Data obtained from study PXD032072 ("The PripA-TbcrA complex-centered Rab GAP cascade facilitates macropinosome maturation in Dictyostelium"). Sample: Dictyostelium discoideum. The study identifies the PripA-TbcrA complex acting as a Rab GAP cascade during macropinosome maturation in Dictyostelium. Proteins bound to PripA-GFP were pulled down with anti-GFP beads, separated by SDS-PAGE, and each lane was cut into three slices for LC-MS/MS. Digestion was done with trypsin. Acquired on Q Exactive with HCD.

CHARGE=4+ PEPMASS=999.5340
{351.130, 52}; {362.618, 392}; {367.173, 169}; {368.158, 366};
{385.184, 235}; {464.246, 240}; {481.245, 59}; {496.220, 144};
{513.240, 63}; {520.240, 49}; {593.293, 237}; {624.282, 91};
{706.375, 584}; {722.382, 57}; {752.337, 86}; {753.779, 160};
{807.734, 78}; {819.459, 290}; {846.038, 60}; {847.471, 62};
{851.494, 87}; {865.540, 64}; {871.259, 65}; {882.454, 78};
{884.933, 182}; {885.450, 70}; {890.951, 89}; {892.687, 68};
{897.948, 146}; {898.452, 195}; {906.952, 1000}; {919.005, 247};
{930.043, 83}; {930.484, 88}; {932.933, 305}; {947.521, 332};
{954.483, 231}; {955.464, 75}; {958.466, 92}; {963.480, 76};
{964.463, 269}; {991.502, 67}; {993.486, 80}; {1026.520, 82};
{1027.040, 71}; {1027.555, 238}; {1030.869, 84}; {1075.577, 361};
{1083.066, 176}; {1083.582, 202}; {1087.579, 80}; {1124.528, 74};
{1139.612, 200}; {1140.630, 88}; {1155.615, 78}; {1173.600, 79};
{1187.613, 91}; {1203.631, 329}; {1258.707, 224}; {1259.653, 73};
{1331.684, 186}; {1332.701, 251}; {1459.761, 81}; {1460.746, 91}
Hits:
1) KEEAKSLQIQQQQQQQQLLQQQQQQQILESTTR picked at isotope +2, 85%
Elemental formula: C166H282N54O60 | Theoretical neutral mass: 3992.0675 Da | Intensity explained: 37% | Bonds covered: 14 of 32 | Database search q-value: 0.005 | Protein match: PH domain-containing protein DDB_G0275795 (DDB_G0275795, Q1ZXL0) | Residues: 80-112 | Precursor neutral mass: 3994.107 Da (M+2 peak)
Annotation:
  385.184 int(QQQ)
  464.246 y4+
  513.240 int(QQQQ)
  593.293 y5+
  706.375 y6+
  722.382 b18+++
  819.459 y7+
  898.452 b15++
  930.484 y8-NH3+
  947.521 y8+
  1026.520 b17++
  1027.040 y17-NH3++
  1075.577 y9+
  1083.066 b18++
  1139.612 b19++
  1155.615 b10+
  1203.631 y10+
  1331.684 y11+
  1459.761 y12+